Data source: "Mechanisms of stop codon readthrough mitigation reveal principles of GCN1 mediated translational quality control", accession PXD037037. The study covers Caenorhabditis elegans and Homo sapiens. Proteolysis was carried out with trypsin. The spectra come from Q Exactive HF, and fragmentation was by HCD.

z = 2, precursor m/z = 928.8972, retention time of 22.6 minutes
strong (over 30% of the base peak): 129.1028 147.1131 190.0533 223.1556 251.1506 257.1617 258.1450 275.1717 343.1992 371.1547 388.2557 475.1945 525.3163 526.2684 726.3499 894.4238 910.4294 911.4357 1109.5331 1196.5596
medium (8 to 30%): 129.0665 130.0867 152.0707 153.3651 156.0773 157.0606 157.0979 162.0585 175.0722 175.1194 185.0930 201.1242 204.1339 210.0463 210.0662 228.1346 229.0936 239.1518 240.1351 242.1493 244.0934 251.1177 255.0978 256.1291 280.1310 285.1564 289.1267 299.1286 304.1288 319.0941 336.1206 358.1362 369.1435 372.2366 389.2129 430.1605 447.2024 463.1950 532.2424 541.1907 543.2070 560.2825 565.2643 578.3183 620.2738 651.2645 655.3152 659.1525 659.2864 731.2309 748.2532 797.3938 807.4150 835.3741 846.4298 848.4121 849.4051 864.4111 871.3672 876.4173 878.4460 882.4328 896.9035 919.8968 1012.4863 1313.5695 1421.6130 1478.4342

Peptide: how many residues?
A total of 16 residues.

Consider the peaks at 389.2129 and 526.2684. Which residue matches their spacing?
Taking the difference yields 137.0555, in agreement with histidine (H), residue mass 137.0589.

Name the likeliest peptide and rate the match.
[+42.0106]-M[+15.9949]ENNNSPTNAAEHNQK
Est. probability: 0.99

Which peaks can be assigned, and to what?
129.10 -> y1-H2O, 130.09 -> y1-NH3, 147.11 -> y1, 162.06 -> a1, 190.05 -> b1, 255.10 -> b2-CH4SO, 257.16 -> y2-H2O, 258.15 -> y2-NH3, 275.17 -> y2, 319.09 -> b2, 358.14 -> int ENN, 389.21 -> y3, 526.27 -> y4, 655.32 -> y5, 726.35 -> y6, 731.23 -> b6-NH3, 748.25 -> b6, 797.39 -> y7, 894.42 -> y8-NH3, 911.44 -> y8, 919.90 -> prec-H2O++, 1012.49 -> y9, 1109.53 -> y10, 1196.56 -> y11